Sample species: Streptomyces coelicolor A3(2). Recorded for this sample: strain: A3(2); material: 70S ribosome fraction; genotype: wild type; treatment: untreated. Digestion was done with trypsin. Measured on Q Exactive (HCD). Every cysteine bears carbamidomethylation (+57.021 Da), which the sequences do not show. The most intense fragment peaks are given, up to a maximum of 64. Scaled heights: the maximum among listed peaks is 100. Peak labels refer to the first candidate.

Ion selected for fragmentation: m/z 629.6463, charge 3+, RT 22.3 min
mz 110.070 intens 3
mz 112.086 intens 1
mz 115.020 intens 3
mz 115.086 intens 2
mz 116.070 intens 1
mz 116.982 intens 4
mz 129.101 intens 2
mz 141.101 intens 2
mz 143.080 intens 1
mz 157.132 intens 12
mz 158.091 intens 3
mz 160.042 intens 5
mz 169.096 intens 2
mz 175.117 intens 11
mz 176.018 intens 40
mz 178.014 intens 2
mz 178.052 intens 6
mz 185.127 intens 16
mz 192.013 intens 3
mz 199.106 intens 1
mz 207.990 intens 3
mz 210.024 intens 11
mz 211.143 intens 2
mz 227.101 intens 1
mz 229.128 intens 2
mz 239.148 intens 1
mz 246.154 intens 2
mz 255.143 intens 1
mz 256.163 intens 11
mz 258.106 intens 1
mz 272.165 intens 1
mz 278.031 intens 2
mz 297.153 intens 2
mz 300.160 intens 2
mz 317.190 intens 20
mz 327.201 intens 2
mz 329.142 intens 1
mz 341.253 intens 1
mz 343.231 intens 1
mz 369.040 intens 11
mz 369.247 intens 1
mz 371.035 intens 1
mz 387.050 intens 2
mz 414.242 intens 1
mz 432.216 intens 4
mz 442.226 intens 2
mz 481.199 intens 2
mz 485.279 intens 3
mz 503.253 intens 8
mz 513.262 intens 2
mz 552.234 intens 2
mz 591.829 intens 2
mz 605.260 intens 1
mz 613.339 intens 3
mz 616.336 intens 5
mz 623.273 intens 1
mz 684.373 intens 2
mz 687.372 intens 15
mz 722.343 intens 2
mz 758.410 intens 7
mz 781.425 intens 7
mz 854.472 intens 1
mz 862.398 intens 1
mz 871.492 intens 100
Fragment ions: 175.117 (y1 +R); 414.242 (y4 +AAP); 485.279 (y5 +A); 613.339 (y6 +Q); 684.373 (y7 +A); 781.425 (y8 +P); 481.199 (b4); 552.234 (b5 +A); 623.273 (b6 +A); 722.343 (b7 +V); 158.091 (y1-NH3); 255.143 (y2-NH3); 605.260 (b6-H2O); 862.398 (b9-H2O); 110.070 (Imm-H); 112.086 (Imm-R-NH3)
Proposed peptide: EDVHAAVSAPEPAQAAAPR
ID confidence: 90%
Other candidates: none
Modified residues: none | Monoisotopic mass: 1885.9282 Da | Mass error: -5.9 ppm | Matched intensity: 12% | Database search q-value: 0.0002 | Taxon: Streptomyces coelicolor | Measured neutral mass: 1885.917 Da | Stretches of unproven order: E1-H4, S8-E11, A16-P18